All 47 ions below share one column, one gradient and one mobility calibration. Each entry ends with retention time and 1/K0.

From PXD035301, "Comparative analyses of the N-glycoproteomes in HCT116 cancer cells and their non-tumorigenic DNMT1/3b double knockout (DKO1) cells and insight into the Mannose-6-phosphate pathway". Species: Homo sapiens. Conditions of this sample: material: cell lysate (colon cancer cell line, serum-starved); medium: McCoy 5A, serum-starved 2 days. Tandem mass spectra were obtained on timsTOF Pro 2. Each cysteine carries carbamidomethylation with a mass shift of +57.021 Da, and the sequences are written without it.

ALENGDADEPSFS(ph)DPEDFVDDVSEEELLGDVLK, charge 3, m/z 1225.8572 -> 1/K0 1.174, RT 52.5 min
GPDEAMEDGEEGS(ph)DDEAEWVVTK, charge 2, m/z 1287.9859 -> 1/K0 1.257, RT 35.5 min
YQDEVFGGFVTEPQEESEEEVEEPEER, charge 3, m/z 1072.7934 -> 1/K0 1.039, RT 39.1 min
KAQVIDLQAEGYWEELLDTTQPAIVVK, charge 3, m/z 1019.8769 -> 1/K0 1.196, RT 49.6 min
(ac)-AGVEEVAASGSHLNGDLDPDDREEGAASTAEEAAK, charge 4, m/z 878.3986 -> 1/K0 1.089, RT 33.1 min
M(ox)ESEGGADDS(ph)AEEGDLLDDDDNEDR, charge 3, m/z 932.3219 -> 1/K0 0.926, RT 28.5 min
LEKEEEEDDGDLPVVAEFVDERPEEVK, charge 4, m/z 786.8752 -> 1/K0 1.035, RT 38.9 min
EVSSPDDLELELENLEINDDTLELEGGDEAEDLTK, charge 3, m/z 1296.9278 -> 1/K0 1.180, RT 50.6 min
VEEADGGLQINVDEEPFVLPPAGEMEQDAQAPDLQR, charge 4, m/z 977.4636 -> 1/K0 1.159, RT 48.8 min
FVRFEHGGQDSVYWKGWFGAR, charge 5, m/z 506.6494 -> 1/K0 0.842, RT 34.3 min
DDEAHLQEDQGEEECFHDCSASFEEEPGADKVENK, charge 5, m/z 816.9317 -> 1/K0 1.035, RT 25.1 min
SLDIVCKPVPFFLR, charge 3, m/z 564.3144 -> 1/K0 0.807, RT 41.9 min
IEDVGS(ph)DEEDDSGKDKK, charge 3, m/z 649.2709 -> 1/K0 0.826, RT 8.8 min
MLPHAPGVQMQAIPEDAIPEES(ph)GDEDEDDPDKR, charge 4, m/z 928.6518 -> 1/K0 1.013, RT 36.1 min
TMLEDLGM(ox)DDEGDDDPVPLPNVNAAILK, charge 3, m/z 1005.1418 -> 1/K0 1.061, RT 48.9 min
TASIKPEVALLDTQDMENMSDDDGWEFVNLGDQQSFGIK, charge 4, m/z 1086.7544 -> 1/K0 1.156, RT 49.6 min
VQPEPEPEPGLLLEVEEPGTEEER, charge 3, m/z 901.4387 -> 1/K0 1.045, RT 41.6 min
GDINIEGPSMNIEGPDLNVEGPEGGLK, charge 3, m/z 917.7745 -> 1/K0 0.984, RT 42.5 min
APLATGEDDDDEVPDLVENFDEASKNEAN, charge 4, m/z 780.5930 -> 1/K0 0.979, RT 43.0 min
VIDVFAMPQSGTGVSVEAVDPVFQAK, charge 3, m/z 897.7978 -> 1/K0 1.130, RT 49.2 min
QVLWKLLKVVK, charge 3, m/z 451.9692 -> 1/K0 0.742, RT 32.4 min
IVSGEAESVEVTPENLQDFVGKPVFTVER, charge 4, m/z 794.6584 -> 1/K0 1.002, RT 44.9 min
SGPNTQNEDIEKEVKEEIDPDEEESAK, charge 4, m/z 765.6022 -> 1/K0 0.925, RT 28.6 min
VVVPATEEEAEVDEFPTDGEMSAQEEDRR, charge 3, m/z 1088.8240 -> 1/K0 1.070, RT 33.4 min
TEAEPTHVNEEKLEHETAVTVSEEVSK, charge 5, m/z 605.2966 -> 1/K0 0.889, RT 25.7 min
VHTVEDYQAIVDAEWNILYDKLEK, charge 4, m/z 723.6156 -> 1/K0 0.954, RT 49.2 min
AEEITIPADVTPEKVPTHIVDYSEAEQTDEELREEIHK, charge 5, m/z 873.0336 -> 1/K0 1.057, RT 38.5 min
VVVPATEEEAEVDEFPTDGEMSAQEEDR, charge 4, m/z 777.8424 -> 1/K0 1.012, RT 36.6 min
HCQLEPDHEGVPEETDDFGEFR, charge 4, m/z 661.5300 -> 1/K0 0.796, RT 28.0 min
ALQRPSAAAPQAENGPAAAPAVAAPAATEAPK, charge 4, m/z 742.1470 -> 1/K0 1.031, RT 24.2 min
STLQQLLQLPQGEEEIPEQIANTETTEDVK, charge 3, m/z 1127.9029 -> 1/K0 1.148, RT 48.9 min
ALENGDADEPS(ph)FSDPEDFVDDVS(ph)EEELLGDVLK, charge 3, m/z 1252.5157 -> 1/K0 1.150, RT 53.0 min
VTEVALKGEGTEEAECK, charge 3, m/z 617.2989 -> 1/K0 0.809, RT 15.0 min
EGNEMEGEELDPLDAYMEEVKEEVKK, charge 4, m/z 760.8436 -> 1/K0 0.928, RT 43.8 min
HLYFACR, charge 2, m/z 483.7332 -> 1/K0 0.816, RT 13.4 min
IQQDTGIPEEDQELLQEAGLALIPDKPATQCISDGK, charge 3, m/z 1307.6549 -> 1/K0 1.195, RT 48.9 min
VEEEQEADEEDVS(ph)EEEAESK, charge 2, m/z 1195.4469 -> 1/K0 1.191, RT 19.1 min
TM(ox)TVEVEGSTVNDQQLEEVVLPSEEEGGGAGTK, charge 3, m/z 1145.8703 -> 1/K0 1.097, RT 38.2 min
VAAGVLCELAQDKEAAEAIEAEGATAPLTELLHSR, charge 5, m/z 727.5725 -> 1/K0 0.990, RT 49.3 min
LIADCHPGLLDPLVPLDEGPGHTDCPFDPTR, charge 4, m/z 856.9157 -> 1/K0 0.880, RT 44.5 min
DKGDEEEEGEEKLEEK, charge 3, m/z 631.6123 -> 1/K0 0.870, RT 11.2 min
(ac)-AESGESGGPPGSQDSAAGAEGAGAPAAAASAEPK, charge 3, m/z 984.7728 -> 1/K0 1.179, RT 24.7 min
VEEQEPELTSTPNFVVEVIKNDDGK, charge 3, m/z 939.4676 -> 1/K0 1.021, RT 42.5 min
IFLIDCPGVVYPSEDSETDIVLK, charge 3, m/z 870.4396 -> 1/K0 0.987, RT 48.6 min
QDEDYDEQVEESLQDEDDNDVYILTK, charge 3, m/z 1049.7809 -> 1/K0 1.067, RT 42.4 min
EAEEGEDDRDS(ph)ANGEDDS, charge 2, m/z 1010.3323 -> 1/K0 1.049, RT 9.4 min
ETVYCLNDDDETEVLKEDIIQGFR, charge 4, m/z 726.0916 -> 1/K0 0.920, RT 45.3 min